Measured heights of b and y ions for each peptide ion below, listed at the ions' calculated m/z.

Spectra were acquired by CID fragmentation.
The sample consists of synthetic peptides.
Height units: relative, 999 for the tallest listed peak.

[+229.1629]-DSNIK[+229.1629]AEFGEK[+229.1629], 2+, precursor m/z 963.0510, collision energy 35
345.20 30 b1
376.28 70 y1
505.32 20 y2
546.27 60 b3
562.34 70 y3
608.85 30 b7^2
633.88 30 y7^2
659.36 30 b4
682.38 10 b8^2
690.42 40 y8^2
709.41 180 y4
710.90 50 b9^2
747.44 30 y9^2
775.42 60 b10^2
790.96 999 y10^2
838.45 70 y5
909.49 170 y6
1016.61 120 b5
1087.65 60 b6
1216.69 150 b7
1266.75 100 y7
1363.76 50 b8
1379.83 20 y8
1420.78 20 b9
1493.87 10 y9
1549.83 80 b10
1580.90 50 y10

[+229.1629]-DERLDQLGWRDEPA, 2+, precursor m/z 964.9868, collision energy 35
345.20 50 b1
474.24 20 b2
587.28 20 y5
630.34 30 b3
671.85 20 b9^2
728.37 120 y12^2
743.42 10 b4
749.90 80 b10^2
773.36 10 y6
792.89 999 y13^2
807.42 759 b11^2
830.38 30 y7
858.45 470 b5
871.94 230 b12^2
920.46 30 b13^2
943.46 50 y8
986.51 10 b6
1071.52 300 y9
1099.59 20 b7
1186.55 20 y10
1299.63 30 y11
1342.70 10 b9
1455.73 10 y12
1584.78 20 y13

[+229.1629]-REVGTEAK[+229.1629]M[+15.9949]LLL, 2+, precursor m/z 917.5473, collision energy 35
386.27 115 b1
515.31 98 b2
614.38 65 b3
665.40 295 b8^2
671.40 49 b4
738.92 213 b9^2
772.45 98 b5
795.46 508 b10^2
852.00 999 b11^2
862.56 115 y5
901.49 475 b6
933.60 180 y6
972.53 98 b7
1062.64 16 y7
1163.69 16 y8
1220.71 65 y9
1319.78 82 y10
1329.79 33 b8
1448.82 82 y11

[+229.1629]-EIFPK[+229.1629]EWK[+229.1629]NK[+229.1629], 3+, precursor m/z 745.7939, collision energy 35
245.66 15 y2^2
359.21 581 b1
376.28 865 y1
424.29 15 y3^2
472.30 567 b2
490.32 879 y2
517.33 552 y4^2
537.34 89 b5^2
601.86 731 b6^2
619.37 388 b3
694.90 75 b7^2
716.42 268 b4
760.48 164 y6^2
809.01 999 y7^2
873.53 194 b8^2
882.54 775 y8^2
930.55 403 b9^2
939.08 462 y9^2
1033.66 328 y4
1162.70 164 y5
1202.72 224 b6
1388.80 60 b7

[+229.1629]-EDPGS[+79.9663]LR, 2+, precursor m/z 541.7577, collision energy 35
175.12 190 y1
288.20 180 y2
305.14 10 y5^2
359.21 60 b1
455.20 50 y3
474.24 999 b2
512.22 320 y4
571.29 90 b3
609.28 420 y5
628.31 10 b4
724.30 50 y6
795.31 10 b5
908.40 60 b6

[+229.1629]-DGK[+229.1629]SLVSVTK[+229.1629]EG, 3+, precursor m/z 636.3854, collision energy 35
345.20 450 b1
380.24 10 b3^2
423.76 40 b4^2
480.30 160 b5^2
529.83 230 b6^2
562.34 70 y3
573.35 140 b7^2
622.88 50 b8^2
663.39 120 y4
673.41 40 b9^2
762.46 50 y5
781.98 999 y11^2
849.49 170 y6
948.56 60 y7
1058.66 10 b6
1061.64 20 y8
1148.67 20 y9

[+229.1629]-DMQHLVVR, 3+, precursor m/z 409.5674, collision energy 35
175.12 80 y1
274.19 100 y2
312.20 360 y5^2
345.20 260 b1
371.18 999 b4^2
373.26 789 y3
427.72 340 b5^2
441.75 120 y7^2
476.24 100 b2
477.26 130 b6^2
486.34 829 y4
526.79 40 b7^2
604.30 649 b3
623.40 180 y5
741.36 80 b4

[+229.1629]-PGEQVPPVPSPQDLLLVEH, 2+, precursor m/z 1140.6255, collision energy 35
384.24 40 b2
497.27 50 y4
513.29 120 b3
610.36 30 y5
641.35 370 b4
722.40 30 y13^2
723.44 60 y6
740.41 999 b5
820.46 10 y15^2
837.47 50 b6
838.47 20 y7
934.52 30 b7
949.01 20 y17^2
966.53 20 y8
977.52 20 y18^2
1033.59 909 b8
1063.58 80 y9
1217.67 130 b10
1247.66 290 y11
1346.73 20 y12
1442.78 20 b12
1443.78 50 y13
1540.84 549 y14
1557.81 80 b13
1639.91 20 y15
1670.90 50 b14
1767.96 10 y16
1783.98 70 b15
1897.06 60 b16
1996.13 80 b17

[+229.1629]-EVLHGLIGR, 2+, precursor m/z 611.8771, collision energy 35
175.12 80 y1
232.14 40 y2
258.17 10 y5^2
326.70 10 y6^2
345.22 70 y3
354.72 240 b4^2
359.21 539 b1
383.23 999 b5^2
432.77 50 y8^2
439.77 729 b6^2
458.31 460 y4
496.31 350 b7^2
515.33 340 y5
524.82 210 b8^2
571.37 549 b3
652.39 430 y6
708.42 290 b4
765.45 579 b5
864.54 440 y8
878.53 200 b6
991.61 80 b7
1048.64 440 b8

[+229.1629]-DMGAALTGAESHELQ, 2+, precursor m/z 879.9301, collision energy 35
345.20 60 b1
526.26 20 y4
604.30 30 b4
613.29 30 y5
642.31 10 y13^2
675.33 30 b5
685.83 70 b12^2
742.34 350 y6
750.35 999 b13^2
788.42 60 b6
806.90 809 b14^2
813.37 20 y7
870.40 90 y8
889.47 30 b7
946.49 20 b8
971.44 30 y9
1017.52 40 b9
1084.53 10 y10
1146.57 110 b10
1155.56 20 y11
1233.60 70 b11
1370.66 10 b12
1414.66 20 y14

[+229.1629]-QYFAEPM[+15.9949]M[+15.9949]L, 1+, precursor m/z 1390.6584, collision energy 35
521.29 60 b2
523.23 30 y4
668.36 140 b3
739.40 150 b4
868.44 999 b5
870.37 10 y7
965.49 20 b6
1033.44 30 y8
1112.53 40 b7
1259.56 50 b8

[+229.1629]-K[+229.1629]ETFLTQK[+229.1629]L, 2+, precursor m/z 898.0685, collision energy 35
482.80 20 b4^2
489.36 280 y2
539.34 20 b5^2
540.34 10 y7^2
587.43 410 b1
589.86 30 b6^2
617.42 200 y3
653.89 50 b7^2
716.47 430 b2
718.47 430 y4
817.52 160 b3
831.55 280 y5
832.52 999 b8^2
964.59 300 b4
978.62 210 y6
1077.67 420 b5
1079.67 490 y7
1178.72 190 b6
1208.71 430 y8
1306.78 250 b7

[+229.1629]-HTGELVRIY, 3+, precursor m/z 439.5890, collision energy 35
182.08 110 y1
184.12 60 b1^2
226.14 140 y3^2
234.64 120 b2^2
263.15 200 b3^2
275.67 30 y4^2
295.17 60 y2
327.67 899 b4^2
332.21 210 y5^2
367.23 470 b1
384.22 699 b5^2
425.25 80 y7^2
451.27 380 y3
468.28 70 b2
475.77 70 y8^2
511.80 270 b7^2
525.30 90 b3
550.33 999 y4
568.34 370 b8^2
654.34 300 b4
663.42 579 y5
767.42 40 b5
792.46 210 y6
849.48 100 y7